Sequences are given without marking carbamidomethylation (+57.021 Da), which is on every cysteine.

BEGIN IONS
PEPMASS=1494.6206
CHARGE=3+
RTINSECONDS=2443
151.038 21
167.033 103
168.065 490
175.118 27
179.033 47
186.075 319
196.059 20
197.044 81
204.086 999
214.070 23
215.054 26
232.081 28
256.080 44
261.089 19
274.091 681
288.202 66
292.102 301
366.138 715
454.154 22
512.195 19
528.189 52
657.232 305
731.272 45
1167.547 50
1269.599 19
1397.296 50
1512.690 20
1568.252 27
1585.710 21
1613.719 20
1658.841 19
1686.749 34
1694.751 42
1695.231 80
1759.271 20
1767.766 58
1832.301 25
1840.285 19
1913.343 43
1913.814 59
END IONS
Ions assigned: nothing assigned
Rank 1: unassigned

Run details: The proteins were cleaved with trypsin. Precursors were fragmented using HCD.